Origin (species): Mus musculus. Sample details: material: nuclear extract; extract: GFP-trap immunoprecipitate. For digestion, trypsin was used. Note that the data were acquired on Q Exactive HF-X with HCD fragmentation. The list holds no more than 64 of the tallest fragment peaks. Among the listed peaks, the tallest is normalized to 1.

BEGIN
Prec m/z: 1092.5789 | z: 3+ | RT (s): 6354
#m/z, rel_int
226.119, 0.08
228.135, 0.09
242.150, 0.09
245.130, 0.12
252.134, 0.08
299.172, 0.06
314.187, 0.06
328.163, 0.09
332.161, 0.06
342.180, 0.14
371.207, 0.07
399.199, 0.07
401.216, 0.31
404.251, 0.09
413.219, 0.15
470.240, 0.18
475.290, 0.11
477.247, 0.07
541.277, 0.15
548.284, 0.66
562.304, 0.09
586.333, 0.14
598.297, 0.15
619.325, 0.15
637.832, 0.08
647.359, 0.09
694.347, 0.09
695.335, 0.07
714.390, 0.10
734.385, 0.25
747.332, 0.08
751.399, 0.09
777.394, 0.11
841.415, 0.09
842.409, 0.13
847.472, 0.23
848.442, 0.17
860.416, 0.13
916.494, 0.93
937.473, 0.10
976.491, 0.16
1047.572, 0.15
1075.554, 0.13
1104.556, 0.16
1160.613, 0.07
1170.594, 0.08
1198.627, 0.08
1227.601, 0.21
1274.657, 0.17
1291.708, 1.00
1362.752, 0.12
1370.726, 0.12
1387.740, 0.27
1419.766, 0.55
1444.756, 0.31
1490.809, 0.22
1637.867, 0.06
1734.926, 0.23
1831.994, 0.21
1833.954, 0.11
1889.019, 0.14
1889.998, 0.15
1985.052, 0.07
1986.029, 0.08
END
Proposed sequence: GPPGPAAASAAQQLGLGPPFAGAPFSILSVFPER
ID confidence: 98%
Alternative assignments: none close
Chemical formula: C152H231N39O42
Precursor mass error: +0.3 ppm
Intensity explained: 76%
Backbone bonds with an ion: 22 of 33
From protein: E3 ubiquitin-protein ligase TRIM71 (Trim71, Q1PSW8)
Protein's organism: Mus musculus
Observed mass: 3274.715 Da
Residues the ladder does not order: G1-P3, G4-A6, S9-A10, L14-G15, P24-F25, S26-I27, V30-F31, P32-R34
Assigned peaks: {"int. GPA": 226.119, "int. GLG": 228.135, "int. QL": 242.150, "int. PF": 245.130, "b3": 252.134, "int. QLG": 299.172, "int. AQQ": 328.163, "int. PFS": 332.161, "int. PPF": 342.180, "int. AAQQ": 399.199, "y3": 401.216, "int. PPFA": 413.219, "int. PPFAG": 470.240, "b6": 477.247, "int. PPFAGA": 541.277, "b7": 548.284, "b8": 619.325, "y5": 647.359, "y6": 734.385, "b10": 777.394, "y7": 847.472, "b11": 848.442, "y17(2+)": 916.494, "b12": 976.491, "y9": 1047.572, "b13": 1104.556, "b15": 1274.657, "y11": 1291.708, "y12": 1362.752, "b16-NH3": 1370.726, "b16": 1387.740, "y13": 1419.766, "b17": 1444.756, "y14": 1490.809, "y15": 1637.867, "y16": 1734.926, "y17": 1831.994, "y18": 1889.019, "b23": 1985.052}